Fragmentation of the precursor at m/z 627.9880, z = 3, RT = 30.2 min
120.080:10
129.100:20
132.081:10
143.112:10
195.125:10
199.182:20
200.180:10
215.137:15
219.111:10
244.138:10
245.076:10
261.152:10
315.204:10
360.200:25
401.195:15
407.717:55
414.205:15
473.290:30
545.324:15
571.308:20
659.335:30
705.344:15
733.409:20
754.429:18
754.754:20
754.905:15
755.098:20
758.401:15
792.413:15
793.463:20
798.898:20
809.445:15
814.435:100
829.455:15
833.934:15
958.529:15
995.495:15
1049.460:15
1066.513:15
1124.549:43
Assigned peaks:
m/z 360.200: y4
m/z 473.290: y5
m/z 659.335: y7
m/z 758.401: y8
m/z 733.409: b6
m/z 995.495: b8
m/z 1124.549: b9
m/z 705.344: b12^2+
m/z 120.080: imm F
Top hit: KAC(+57.02)IIFFDEVDAIGGAR [0.90]
Calculated mass: 1880.9455 Da; Precursor error: -1.8 ppm; Explained intensity: 26%; Observed mass: 1880.942 Da

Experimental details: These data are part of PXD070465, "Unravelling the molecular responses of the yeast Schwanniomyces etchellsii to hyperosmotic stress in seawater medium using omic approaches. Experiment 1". Conditions of this sample: organism: Schwanniomyces etchellsii; strain: CECT 11406; material: yeast cells. Digestion of the proteins employed trypsin. The mass spectrometer used for acquisition was TripleTOF 6600+.